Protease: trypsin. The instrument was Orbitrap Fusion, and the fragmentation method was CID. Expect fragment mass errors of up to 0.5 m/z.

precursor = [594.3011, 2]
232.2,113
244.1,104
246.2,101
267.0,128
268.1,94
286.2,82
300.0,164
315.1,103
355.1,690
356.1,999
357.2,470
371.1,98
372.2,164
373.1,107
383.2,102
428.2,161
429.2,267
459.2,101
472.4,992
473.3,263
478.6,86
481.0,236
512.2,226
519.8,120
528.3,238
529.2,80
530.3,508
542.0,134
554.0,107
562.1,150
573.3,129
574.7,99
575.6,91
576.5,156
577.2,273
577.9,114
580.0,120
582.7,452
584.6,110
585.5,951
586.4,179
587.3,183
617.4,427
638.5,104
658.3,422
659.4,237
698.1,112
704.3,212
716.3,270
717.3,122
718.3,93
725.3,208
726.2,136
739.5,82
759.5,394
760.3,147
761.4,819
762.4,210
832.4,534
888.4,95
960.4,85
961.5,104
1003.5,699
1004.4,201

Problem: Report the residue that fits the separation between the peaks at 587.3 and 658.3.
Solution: They sit 71.0 apart, and that matches alanine (A) (residue mass 71.0).

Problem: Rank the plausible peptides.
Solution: IADETADPEVK (99%)

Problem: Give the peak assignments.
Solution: y2 246.2, y4 472.4, y5 587.3, y6 658.3, y7 759.5, y8 888.4, y9 1003.5, b4 429.2, b5 530.3, b7 716.3, b5-H2O 512.2, precursor-H2O++ 585.5, y4 isotope 473.3, y6 isotope 659.4, b7 isotope 717.3, y7 isotope 760.3, y9 isotope 1004.4